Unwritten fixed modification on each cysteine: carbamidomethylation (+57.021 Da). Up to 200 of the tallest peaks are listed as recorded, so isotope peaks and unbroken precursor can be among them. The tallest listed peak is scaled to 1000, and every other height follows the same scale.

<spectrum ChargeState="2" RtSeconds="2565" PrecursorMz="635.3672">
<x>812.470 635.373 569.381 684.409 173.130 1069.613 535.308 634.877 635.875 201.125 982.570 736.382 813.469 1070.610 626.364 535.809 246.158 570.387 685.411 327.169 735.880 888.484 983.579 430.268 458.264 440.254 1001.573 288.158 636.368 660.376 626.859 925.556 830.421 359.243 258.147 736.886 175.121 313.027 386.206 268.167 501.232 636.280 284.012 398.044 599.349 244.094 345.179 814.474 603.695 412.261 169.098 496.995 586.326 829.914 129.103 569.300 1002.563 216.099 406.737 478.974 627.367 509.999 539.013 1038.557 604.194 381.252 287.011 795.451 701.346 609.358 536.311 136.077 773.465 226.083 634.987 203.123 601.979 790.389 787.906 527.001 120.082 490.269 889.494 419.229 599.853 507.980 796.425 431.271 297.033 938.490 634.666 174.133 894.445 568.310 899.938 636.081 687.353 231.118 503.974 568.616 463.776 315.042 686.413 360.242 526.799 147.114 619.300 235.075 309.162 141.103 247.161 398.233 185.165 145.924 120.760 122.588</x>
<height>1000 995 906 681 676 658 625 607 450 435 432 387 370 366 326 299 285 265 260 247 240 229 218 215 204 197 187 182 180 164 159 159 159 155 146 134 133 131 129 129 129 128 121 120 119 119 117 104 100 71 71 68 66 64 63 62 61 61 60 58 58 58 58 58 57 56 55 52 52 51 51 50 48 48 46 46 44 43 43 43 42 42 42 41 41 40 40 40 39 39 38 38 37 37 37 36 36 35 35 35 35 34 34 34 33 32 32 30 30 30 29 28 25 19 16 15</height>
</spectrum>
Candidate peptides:
* SLSGLQDPIIAR [99%]
Molecular formula: C55H96N16O18
Theoretical neutral mass: 1268.7089 Da
Mass error: +8.7 ppm
Protein match: Kinase D-interacting substrate of 220 kDa (KIDINS220, Q9ULH0)
Position in protein: 1631-1642
Observed mass: 1268.720 Da
Identified fragments: 173.13 [a2], 174.13 [a2 M+1], 175.12 [y1], 201.13 [b2], 216.10 [int(QD-28)], 244.09 [int(QD)], 246.16 [y2], 247.16 [y2 M+1], 258.15 [int(LSG)], 288.16 [b3], 327.17 [b4-18], 345.18 [b4], 359.24 [y3], 386.21 [int(SGLQ)], 406.74 [y7(2+)], 430.27 [a5], 431.27 [a5 M+1], 440.25 [b5-18], 458.26 [b5], 526.80 [y10-17(2+)], 535.31 [y10(2+)], 535.81 [y10(2+) M+1], 536.31 [y10(2+) M+2], 568.31 [b6-18], 569.30 [b6-17], 569.38 [y5], 570.39 [y5 M+1], 586.33 [b6], 626.36 [precursor-18(2+)], 684.41 [y6], 685.41 [y6 M+1], 686.41 [y6 M+2], 701.35 [b7], 812.47 [y7], 813.47 [y7 M+1], 814.47 [y7 M+2], 925.56 [y8], 982.57 [y9], 983.58 [y9 M+1], 1069.61 [y10], 1070.61 [y10 M+1]

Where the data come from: Sampled organism(s): Homo sapiens. Fragmentation by HCD.